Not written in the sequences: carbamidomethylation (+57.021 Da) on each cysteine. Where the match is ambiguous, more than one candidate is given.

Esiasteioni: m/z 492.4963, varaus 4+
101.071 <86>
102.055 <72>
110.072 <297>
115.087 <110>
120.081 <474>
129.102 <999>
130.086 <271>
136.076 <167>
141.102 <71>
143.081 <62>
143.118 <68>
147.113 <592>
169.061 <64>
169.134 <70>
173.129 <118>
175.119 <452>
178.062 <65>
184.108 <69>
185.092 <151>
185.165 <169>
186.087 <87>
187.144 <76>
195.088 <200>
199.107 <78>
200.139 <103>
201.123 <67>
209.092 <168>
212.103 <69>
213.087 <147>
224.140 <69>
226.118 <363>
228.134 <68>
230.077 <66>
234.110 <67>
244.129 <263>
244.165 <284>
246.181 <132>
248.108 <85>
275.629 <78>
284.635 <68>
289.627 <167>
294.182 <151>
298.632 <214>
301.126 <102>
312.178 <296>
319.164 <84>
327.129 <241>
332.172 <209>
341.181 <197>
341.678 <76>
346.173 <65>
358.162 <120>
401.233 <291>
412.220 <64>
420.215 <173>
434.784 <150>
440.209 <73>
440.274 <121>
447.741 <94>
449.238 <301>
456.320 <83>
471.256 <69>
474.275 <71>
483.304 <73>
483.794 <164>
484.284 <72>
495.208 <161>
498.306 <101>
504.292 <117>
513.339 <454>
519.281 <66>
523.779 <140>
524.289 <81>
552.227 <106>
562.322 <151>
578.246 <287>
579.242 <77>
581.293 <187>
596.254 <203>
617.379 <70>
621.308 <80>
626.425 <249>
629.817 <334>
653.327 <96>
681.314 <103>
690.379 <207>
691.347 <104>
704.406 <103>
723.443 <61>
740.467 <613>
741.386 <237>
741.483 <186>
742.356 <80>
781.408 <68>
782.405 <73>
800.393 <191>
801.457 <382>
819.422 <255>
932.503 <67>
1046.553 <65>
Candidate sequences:
1. GHYHTIPDNLEQLHHR (secure, 99%)
Monoisotopic mass: 1965.9558 Da
Precursor mass error: +0.2 ppm
Share of listed intensity explained: 30%
Backbone bonds with an ion: 13 of 15
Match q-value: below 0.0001
Precursor neutral mass: 1965.956 Da
Residues whose order the peaks leave open: G1-H2, Y3-H4
Peaks accounted for: 175.119 (y1) | 312.178 (y2) | 449.238 (y3) | 562.322 (y4) | 690.379 (y5) | 819.422 (y6) | 932.503 (y7) | 1046.553 (y8) | 523.779 (y8(2+)) | 581.293 (y9(2+)) | 629.817 (y10(2+)) | 420.215 (y10(3+)) | 195.088 (b2) | 495.208 (b4) | 248.108 (b4(2+)) | 596.254 (b5) | 298.632 (b5(2+)) | 621.308 (y10-17(2+)) | 578.246 (b5-18) | 289.627 (b5-18(2+)) | 346.173 (b6-18(2+)) | 327.129 (int. PDN) | 101.071 (Q immonium) | 102.055 (E immonium) | 110.072 (H immonium) | 136.076 (Y immonium)

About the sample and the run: Source species: Mus musculus. Sample details: genotype: wild type; material: skeletal muscle; extract: integral membrane fraction (carbonate-extracted); time: adult. Digest: trypsin.